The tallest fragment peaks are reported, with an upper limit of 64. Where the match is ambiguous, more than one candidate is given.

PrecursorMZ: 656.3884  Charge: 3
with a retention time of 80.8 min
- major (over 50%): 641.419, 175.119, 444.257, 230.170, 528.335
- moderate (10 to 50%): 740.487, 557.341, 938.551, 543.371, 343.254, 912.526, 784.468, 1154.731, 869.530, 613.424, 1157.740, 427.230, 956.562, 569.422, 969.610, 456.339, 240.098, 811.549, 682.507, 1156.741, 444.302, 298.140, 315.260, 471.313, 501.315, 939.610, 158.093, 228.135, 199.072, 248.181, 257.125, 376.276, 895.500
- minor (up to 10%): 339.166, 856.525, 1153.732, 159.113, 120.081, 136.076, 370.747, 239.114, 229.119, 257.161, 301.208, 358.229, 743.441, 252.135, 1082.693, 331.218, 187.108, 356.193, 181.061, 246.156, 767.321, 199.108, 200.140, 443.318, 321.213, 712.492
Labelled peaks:
158.093	y1-17
159.113	internal SV-28
175.119	y1
187.108	internal SV
199.108	internal PT
200.140	internal VQ-28
228.135	internal VQ
229.119	internal VE
230.170	tag ion
246.156	y2
257.125	internal QQ
301.208	b1
356.193	internal VQQ
358.229	b2
427.230	y4-17
443.318	a3
444.257	y4
471.313	b3
528.335	b4
557.341	y5
613.424	a5
641.419	b5
712.492	a6
740.487	b6
784.468	y7
869.530	b7
895.500	y8-17
912.526	y8
938.551	b8-18
956.562	b8
Proposed sequence: [+229.1629]-AGLGLVESVQQVLPTAR
Confidence in the match: 99%
Molecular formula: C84[13C]4H152N23[15N]O26; Theoretical neutral mass: 1966.1414 Da; Mass error: +1.0 ppm; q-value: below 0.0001; Protein match: Uracil phosphoribosyltransferase (upp, Q31MH4); Position in protein: 85-101; Observed mass: 1966.143 Da
Apparently also in the isolation window: [+229.1629]-LLLLEQVVR, charge 2, m/z 656.43; its peaks: b2 456.339, y4 501.315, b3 569.422, b4 682.507, y6 743.441, b5 811.549, y7 856.525, b6 939.610, y8 969.610

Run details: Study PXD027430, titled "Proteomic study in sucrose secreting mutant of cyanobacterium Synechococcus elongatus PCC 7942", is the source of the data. Species of origin: Synechococcus elongatus PCC 7942 = FACHB-805. Experimental condition: strain: PCC 7942. Protein digestion was performed with trypsin. Instrument used: Q Exactive HF.